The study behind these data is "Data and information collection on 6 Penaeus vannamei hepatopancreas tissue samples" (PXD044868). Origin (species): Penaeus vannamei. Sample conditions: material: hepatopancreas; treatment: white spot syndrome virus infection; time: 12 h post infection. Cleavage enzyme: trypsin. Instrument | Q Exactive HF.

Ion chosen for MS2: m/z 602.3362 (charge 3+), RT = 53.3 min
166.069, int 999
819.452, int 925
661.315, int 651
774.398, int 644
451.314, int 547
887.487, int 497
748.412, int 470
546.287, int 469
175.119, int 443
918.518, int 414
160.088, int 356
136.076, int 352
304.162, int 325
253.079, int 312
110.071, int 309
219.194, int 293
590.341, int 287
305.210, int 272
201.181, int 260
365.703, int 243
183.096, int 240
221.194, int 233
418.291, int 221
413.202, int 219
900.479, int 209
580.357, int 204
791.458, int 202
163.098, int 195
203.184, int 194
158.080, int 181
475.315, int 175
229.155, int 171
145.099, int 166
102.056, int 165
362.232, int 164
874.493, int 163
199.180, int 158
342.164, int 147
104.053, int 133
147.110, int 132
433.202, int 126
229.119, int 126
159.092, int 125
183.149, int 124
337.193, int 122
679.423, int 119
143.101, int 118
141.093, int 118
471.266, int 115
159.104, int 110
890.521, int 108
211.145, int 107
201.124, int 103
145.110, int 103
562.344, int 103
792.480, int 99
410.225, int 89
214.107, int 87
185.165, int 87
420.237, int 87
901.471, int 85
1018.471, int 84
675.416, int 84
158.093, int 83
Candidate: [iTRAQ8plex]-GLDTGAVLLDLEER (0.99)
PTMs: an iTRAQ 8-plex tag on the N-terminus | Intensity explained: 43% | Cleavages seen: 12 of 13 | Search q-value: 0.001 | From protein: Anion exchange protein (A0AB39A5P4) | Species: Penaeus vannamei | Measured neutral mass: 1803.987 Da | Order not fixed by the main ion series: T4-G5
Peaks accounted for: {"imm. E": 102.06, "y1-NH3": 158.09, "y1": 175.12, "y2": 304.16, "tag ion": 305.21, "b1": 362.23, "y3": 433.20, "b2": 475.32, "y4": 546.29, "a3": 562.34, "b3": 590.34, "y5": 661.32, "b5": 748.41, "y6": 774.40, "a6": 791.46, "b6": 819.45, "y7": 887.49, "a7": 890.52, "b7": 918.52}